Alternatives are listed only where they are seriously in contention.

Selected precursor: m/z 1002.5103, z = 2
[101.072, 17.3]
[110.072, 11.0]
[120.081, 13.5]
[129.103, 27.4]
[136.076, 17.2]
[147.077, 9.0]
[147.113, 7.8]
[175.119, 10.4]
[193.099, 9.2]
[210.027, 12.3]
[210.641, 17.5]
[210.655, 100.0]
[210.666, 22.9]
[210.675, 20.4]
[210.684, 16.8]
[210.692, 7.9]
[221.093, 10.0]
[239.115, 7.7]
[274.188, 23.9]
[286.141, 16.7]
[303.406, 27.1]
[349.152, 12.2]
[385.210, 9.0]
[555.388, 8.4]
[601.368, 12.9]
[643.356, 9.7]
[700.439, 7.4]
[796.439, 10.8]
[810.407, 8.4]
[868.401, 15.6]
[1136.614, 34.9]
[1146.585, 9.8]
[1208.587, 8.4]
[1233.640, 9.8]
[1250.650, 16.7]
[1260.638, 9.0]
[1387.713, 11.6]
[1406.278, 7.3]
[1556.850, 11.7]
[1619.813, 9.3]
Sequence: DGLVMTHNPKDFEVVFR
Conf.: very likely
Modified residues: none
Formula: C90H138N24O26S
Calculated monoisotopic mass: 2002.9935 Da
Mass error: +6.3 ppm
Bonds covered: 7 of 16
Protein match: Probable cytochrome P450 12a5, mitochondrial (Cyp12a5, Q9VE01)
Observed mass: 2003.006 Da
Order not fixed by the main ion series: D1-L3, M5-T6, P9-D11, F12-F16
Annotated peaks:
175.12	y1
796.44	y6
1136.61	y9
1250.65	y10
1387.71	y11
1619.81	y13
810.41	y13²⁺
286.14	b3
385.21	b4
868.40	b8
1208.59	b11
1233.64	y10-NH3
110.07	imm. H
120.08	imm. F

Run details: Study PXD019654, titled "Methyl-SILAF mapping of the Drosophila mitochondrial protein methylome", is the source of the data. The material is from Drosophila melanogaster. Peptides were generated by digestion with trypsin. The fragmentation method was HCD.